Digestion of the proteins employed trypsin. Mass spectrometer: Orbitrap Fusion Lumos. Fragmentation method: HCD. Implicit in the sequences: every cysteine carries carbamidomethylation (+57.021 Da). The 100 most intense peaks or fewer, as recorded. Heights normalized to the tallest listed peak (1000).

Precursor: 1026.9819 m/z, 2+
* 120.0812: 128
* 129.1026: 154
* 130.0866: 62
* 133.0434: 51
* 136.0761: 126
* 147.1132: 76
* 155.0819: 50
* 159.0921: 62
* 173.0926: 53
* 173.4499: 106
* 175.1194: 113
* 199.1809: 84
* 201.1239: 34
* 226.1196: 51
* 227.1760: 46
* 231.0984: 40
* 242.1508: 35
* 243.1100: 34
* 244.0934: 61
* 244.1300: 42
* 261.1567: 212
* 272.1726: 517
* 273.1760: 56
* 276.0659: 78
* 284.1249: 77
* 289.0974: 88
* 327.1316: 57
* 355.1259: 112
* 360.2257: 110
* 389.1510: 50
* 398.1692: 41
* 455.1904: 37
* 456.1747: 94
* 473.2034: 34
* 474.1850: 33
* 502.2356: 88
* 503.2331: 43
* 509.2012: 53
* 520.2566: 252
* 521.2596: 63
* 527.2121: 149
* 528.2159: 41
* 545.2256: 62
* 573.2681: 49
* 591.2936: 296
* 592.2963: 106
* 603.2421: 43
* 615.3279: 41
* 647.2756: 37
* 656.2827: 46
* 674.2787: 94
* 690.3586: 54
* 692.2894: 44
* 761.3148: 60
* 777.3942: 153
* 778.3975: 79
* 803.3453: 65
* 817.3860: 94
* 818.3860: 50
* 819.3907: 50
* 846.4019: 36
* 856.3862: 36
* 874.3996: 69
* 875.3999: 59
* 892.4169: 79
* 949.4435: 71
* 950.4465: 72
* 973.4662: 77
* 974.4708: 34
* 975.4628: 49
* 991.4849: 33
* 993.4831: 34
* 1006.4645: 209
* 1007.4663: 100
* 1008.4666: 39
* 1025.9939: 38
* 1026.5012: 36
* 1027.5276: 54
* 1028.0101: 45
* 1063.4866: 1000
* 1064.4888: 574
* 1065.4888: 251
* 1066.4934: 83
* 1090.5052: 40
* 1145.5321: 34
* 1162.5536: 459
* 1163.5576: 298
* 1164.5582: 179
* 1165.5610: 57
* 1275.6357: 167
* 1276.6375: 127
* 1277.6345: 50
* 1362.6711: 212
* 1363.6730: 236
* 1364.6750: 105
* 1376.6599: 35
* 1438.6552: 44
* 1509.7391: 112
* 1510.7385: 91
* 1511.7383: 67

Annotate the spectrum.
1063.4866	y11
1064.4888	y11 M+1
1162.5536	y12
1163.5576	y12 M+1
591.2936	y5
520.2566	y4
1065.4888	y11 M+2
1363.6730	y14 M+1
261.1567	y2
1362.6711	y14
1006.4645	y10
1164.5582	y12 M+2
1275.6357	y13
129.1026	y1-H2O
777.3942	y7
527.2121	b6-NH3
120.0812	Imm-F
1276.6375	y13 M+1
1509.7391	y15
360.2257	y3
592.2963	y5 M+1
1364.6750	y14 M+2
1007.4663	y10 M+1
456.1747	b5-NH3
674.2787	b7-NH3
1510.7385	y15 M+1
1066.4934	y11 M+3
892.4169	y8
778.3975	y7 M+1
973.4662	b10-NH3
284.1249	b3-H2O
147.1132	y1
950.4465	y9 M+1
949.4435	y9
874.3996	b9-NH3
1511.7383	y15 M+2
521.2596	y4 M+1
130.0866	y1-NH3
244.0934	internal EN
761.3148	b8-NH3
875.3999	b9-NH3 M+1
1165.5610	y12 M+3
690.3586	y6
173.0926	b2
133.0434	Imm-C(cam)
155.0819	b2-H2O
1277.6345	y13 M+2
573.2681	y12-NH3²⁺
244.1300	y2-NH3
528.2159	b6-NH3 M+1
398.1692	b4-H2O
231.0984	internal TE
1008.4666	y10 M+2
455.1904	b5-H2O
243.1100	internal NGA
974.4708	b10-NH3 M+1
473.2034	b5
1145.5321	y12-NH3
201.1239	internal SL

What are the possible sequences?
ATENGAFSLVGGGDSVACVNK (0.99)

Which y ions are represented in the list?
y1, y2, y3, y4, y5, y6, y7, y8, y9, y10, y11, y12, y13, y14 and y15.

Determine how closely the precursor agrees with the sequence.
Theoretical m/z = 1026.9864, thus error = -4.4 ppm.